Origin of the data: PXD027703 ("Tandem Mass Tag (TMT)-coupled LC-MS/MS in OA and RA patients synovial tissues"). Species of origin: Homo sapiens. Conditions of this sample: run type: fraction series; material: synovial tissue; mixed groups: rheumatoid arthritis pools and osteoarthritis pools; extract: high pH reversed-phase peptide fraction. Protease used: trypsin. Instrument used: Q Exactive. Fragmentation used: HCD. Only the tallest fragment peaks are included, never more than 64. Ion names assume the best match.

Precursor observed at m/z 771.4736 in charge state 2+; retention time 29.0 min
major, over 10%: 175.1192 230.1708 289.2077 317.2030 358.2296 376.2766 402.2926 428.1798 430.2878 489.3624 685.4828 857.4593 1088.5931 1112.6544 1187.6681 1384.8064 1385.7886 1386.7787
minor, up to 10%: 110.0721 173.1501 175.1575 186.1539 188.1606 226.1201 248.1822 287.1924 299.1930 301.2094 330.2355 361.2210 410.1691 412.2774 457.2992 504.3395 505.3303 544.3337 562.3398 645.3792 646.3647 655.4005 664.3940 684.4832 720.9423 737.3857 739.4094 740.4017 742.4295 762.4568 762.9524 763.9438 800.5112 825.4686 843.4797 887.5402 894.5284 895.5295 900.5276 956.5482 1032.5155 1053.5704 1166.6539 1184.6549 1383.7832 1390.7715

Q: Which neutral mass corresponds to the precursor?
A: The expression (m/z − 1.00728) × 2 evaluates to 1540.933 Da.

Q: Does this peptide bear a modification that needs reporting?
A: Yes, it carries a TMT 6/10/11-plex tag on the N-terminus and a TMT 6/10/11-plex tag on K10.

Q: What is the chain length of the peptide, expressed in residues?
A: 10 amino acid residues.

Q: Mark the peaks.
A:
ion	m/z
int. PQ	226.12
intact tag	230.17
a1	289.21
b1	317.20
y1	376.28
a2	402.29
b2-H2O	412.28
int. PQSD	428.18
b2	430.29
y2	489.36
b4	655.40
y4	685.48
b5	742.43
p-NH3++	762.95
y5	800.51
b6	857.46
y6	887.54
y8	1112.65

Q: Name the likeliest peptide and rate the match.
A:
#1 [TMT6plex]-SLPQSDPVLK[TMT6plex] | high

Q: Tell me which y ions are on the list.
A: y1, y2, y4, y5, y6 and y8.

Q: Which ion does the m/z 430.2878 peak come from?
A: m/z 430.2878 = b2; the first 2 residues (SL), charge 1+.

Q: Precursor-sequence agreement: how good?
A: With a calculated m/z of 771.4688, the error comes to +6.2 ppm.